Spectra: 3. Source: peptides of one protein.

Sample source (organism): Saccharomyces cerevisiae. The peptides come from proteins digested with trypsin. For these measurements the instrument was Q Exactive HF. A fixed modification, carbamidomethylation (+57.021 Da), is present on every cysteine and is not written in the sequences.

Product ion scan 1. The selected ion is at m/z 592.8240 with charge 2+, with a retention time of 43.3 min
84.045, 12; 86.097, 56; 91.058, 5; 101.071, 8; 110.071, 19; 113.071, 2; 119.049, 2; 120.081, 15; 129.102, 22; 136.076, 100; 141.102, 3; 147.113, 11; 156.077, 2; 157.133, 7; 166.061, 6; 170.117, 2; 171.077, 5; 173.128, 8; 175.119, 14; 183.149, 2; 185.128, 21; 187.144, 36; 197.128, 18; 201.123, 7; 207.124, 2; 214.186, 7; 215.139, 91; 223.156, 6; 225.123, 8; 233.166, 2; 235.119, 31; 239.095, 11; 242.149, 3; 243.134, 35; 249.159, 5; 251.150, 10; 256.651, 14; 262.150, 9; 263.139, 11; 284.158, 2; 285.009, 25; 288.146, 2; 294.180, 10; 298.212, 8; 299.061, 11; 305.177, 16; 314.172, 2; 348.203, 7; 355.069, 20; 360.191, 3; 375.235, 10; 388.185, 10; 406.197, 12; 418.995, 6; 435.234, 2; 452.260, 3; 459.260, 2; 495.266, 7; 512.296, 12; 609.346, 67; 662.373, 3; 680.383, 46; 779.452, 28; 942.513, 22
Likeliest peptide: EIYVAPHLSR
Probability correct: 0.99
Fragment matches:
136.076  immonium Y
215.139  a2
609.346  y5
86.097  immonium L/I
680.383  y6
243.134  b2
235.119  PH internal
779.452  y7
942.513  y8
110.071  immonium H
305.177  y5++
175.119  y1
512.296  y4
84.045  immonium E-H2O
406.197  b3
263.139  YV internal
251.150  HL internal
375.235  y3
388.185  b3-H2O
262.150  y2
173.128  LS-CO internal
225.123  b2-H2O
495.266  y4-NH3
201.123  LS internal
348.203  PHL internal
223.156  HL-CO internal
662.373  y6-H2O
207.124  PH-CO internal
435.234  PHLS internal

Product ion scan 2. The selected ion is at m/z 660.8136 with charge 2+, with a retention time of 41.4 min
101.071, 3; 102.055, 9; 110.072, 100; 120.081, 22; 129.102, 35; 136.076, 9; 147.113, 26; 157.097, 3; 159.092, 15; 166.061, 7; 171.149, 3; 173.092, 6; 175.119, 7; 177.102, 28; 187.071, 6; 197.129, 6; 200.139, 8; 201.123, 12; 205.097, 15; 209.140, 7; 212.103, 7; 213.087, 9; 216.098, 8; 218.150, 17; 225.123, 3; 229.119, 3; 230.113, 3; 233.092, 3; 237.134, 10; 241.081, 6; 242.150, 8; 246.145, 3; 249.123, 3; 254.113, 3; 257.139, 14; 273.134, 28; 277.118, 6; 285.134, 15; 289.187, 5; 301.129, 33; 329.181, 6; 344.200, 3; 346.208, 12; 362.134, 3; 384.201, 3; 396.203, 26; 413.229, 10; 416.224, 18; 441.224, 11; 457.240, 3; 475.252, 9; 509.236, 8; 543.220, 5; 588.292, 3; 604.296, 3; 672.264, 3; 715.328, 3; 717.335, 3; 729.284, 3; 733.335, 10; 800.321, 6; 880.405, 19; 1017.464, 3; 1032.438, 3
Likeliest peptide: GFVHFEEEGAAK
Probability correct: 0.99
Fragment matches:
110.072  immonium H
129.102  y1-H2O
177.102  a2
147.113  y1
120.081  immonium F
880.405  y8
218.150  y2
205.097  b2
285.134  HF internal
257.139  HF-CO internal
346.208  y4
201.123  y2-NH3
441.224  b4
237.134  VH internal
413.229  a4
733.335  y7
102.055  immonium E
475.252  y5
509.236  y9++
200.139  y2-H2O
209.140  VH-CO internal
277.118  FE internal
187.071  EG internal
329.181  y4-NH3
289.187  y3
543.220  HFEE internal
717.335  b6
715.328  y7-H2O
604.296  y6
1032.438  b9
249.123  FE-CO internal
457.240  y5-H2O
588.292  b5
384.201  FVH internal
1017.464  y9

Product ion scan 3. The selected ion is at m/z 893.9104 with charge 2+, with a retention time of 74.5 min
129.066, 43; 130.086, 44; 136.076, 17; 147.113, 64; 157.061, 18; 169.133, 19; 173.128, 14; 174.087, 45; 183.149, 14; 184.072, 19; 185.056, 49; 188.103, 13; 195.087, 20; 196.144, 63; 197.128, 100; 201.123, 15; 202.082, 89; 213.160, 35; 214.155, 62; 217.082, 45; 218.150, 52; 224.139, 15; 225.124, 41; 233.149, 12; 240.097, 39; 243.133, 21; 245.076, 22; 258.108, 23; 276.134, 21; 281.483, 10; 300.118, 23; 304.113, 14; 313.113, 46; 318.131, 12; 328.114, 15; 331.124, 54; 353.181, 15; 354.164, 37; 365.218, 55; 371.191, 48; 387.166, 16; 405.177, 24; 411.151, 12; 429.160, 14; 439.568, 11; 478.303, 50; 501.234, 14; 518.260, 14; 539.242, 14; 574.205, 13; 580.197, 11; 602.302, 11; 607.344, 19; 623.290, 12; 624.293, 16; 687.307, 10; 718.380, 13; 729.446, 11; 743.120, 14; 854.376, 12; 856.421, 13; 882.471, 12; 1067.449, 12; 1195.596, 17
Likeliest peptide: NSETTDEQFQELFAK
Probability correct: 0.99
Fragment matches:
202.082  b2
147.113  y1
365.218  y3
331.124  b3
218.150  y2
478.303  y4
185.056  b2-NH3
371.191  QEL internal
313.113  b3-H2O
174.087  a2
130.086  y1-NH3
405.177  EQF internal
300.118  SET-H2O internal
607.344  y5
184.072  b2-H2O
387.166  EQF-H2O internal
353.181  QEL-H2O internal
201.123  y2-NH3
518.260  FQEL internal
718.380  y6-NH3
882.471  y7
318.131  SET internal

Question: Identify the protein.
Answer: Polyadenylate-binding protein, cytoplasmic and nuclear (PAB1, P04147).

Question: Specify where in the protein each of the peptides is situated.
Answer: GFVHFEEEGAAK (169-180), EIYVAPHLSR (195-204), NSETTDEQFQELFAK (227-241).

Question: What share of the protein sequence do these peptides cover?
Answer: 6% coverage, from 37 of 577 residues.